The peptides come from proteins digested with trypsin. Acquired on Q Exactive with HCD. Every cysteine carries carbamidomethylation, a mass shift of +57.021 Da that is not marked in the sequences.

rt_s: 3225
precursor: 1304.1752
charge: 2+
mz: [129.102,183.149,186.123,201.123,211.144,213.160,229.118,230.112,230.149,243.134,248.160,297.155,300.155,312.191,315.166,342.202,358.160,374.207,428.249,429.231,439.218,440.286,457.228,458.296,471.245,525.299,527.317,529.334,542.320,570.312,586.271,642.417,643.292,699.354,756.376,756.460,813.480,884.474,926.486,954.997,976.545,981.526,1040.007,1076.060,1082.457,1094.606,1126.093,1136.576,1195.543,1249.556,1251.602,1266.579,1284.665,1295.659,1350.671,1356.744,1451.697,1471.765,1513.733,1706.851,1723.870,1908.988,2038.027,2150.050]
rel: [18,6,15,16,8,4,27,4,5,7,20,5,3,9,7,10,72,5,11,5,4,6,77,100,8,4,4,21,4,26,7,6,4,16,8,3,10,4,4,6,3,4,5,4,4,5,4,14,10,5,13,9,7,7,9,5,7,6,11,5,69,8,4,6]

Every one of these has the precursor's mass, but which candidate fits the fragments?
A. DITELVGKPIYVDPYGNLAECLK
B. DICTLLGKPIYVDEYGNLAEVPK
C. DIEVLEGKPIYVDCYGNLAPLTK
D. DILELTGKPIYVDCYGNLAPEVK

C. How many b and y ions does each candidate match? 1 for A, 2 for B, 30 for C and 3 for D.

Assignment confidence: 99%
Peak annotations:
mz,ion
458.296,y4
457.228,b4
358.160,b3
1723.870,y15
229.118,b2
570.312,b5
529.334,y5
248.160,y2
129.102,y1-18
699.354,b6
201.123,a2
186.123,internal GK
1136.576,y10
1251.602,y11
1513.733,y13
428.249,internal LEGK
813.480,y8
342.202,internal IEV
312.191,internal PLT
1350.671,y12
756.376,b7
1908.988,y17
211.144,internal PI
471.245,internal EVLE
315.166,internal EGK
1295.659,parent-17^2
243.134,internal IE
183.149,internal PI-28
440.286,y4-18
1471.765,b13
642.417,y6
2150.050,b19
954.997,y17^2
1094.606,b10
230.149,y2-18
1040.007,b18^2
429.231,a4
1356.744,b12
297.155,internal EGK-18
374.207,internal PIY
1706.851,y15-17
926.486,y16^2
542.320,a5
213.160,internal VL
2038.027,y18
439.218,b4-18
1076.060,y19^2
884.474,b8
981.526,b9
300.155,internal LEG
756.460,y7
976.545,y9